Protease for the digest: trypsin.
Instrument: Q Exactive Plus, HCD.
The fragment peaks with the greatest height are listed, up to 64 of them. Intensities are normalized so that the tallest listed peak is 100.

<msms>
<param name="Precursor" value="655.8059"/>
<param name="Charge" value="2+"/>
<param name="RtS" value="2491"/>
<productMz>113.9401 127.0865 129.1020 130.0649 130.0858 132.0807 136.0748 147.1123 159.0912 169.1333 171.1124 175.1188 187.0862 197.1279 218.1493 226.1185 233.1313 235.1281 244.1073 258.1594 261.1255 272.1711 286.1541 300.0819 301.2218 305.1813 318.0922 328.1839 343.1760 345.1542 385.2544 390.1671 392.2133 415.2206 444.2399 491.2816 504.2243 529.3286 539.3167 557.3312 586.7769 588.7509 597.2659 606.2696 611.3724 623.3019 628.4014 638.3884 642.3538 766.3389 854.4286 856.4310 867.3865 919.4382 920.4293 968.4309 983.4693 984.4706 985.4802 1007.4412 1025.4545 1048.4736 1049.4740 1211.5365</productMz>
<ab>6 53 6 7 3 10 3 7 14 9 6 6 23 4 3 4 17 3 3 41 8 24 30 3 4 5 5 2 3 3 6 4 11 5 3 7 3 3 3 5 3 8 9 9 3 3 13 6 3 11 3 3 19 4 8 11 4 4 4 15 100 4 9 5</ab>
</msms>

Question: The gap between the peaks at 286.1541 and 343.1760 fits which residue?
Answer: gap=57.0219; residue=glycine (G); residue mass=57.0215

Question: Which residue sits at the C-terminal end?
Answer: That is lysine (K).

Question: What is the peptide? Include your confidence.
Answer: {"VWGTTC[Carbamidomethyl]DVSSAK": "99%"}

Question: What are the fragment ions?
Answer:
129.1020	y1-18
130.0858	y1-17
147.1123	y1
159.0912	immonium W
218.1493	y2
244.1073	internal WG
258.1594	a2
286.1541	b2
305.1813	y3
343.1760	b3
345.1542	internal WGT
392.2133	y4
491.2816	y5
504.2243	y10-18^2+
597.2659	y11-18^2+
606.2696	y11^2+
766.3389	y7
867.3865	y8
968.4309	y9
1007.4412	y10-18
1025.4545	y10
1211.5365	y11

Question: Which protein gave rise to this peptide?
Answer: chlorophyll(ide) b reductase (Mp_4g15720, A0AAF6BAA3), residues 148 to 159; number of other genes with the same peptide: 1.